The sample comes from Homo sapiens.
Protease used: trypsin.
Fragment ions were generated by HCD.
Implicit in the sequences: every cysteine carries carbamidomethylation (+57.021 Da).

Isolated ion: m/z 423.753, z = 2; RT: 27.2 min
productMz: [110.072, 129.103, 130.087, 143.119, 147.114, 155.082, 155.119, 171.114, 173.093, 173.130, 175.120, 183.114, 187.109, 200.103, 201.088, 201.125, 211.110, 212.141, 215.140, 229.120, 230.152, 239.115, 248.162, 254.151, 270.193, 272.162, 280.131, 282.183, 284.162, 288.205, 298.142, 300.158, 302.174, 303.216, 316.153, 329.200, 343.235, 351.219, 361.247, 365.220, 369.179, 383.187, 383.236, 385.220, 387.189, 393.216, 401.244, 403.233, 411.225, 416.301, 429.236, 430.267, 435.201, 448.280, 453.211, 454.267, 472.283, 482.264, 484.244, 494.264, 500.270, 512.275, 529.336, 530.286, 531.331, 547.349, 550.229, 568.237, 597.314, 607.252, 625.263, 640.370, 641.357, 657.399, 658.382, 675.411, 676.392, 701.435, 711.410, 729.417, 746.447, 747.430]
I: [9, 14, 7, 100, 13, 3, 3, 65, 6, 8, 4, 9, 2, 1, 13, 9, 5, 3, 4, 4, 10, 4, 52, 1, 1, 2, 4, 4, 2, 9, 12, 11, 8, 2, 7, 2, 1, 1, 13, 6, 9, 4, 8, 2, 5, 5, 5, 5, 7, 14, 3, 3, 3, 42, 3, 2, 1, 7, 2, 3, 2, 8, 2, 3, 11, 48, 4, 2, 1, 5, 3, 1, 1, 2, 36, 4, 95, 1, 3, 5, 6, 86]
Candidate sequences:
  VAQ[Deamidated]VSITK [very strong, 99%]
Elemental formula: C37H67N9O13
Calculated monoisotopic mass: 845.4858 Da
Bonds covered: 7 of 7
Protein: Proepiregulin (EREG, O14944)
Protein's organism: Homo sapiens
Precursor neutral mass: 845.491 Da
Order not shown by the fragments: none
Peak labels: 143.12 (a2), 676.39 (y6), 747.43 (y7), 171.11 (b2), 248.16 (y2), 547.35 (y5), 448.28 (y4), 658.38 (y6-H2O), 129.10 (y1-H2O), 147.11 (y1), 201.09 (AQ[Deamidated] internal), 361.25 (y3), 298.14 (Q[Deamidated]VS-H2O internal), 300.16 (b3), 230.15 (y2-H2O), 201.13 (SI internal), 183.11 (SI-H2O internal), 302.17 (SIT internal), 173.13 (SI-CO internal), 130.09 (y1-NH3), 316.15 (Q[Deamidated]VS internal), 173.09 (AQ[Deamidated]-CO internal), 729.42 (y7-H2O), 401.24 (VSIT internal), 387.19 (AQ[Deamidated]VS internal), 229.12 (Q[Deamidated]V internal), 215.14 (IT internal), 430.27 (y4-H2O), 429.24 (Q[Deamidated]VSI internal), 529.34 (y5-H2O), 284.16 (SIT-H2O internal), 187.11 (VS internal), 272.16 (a3), 343.24 (y3-H2O)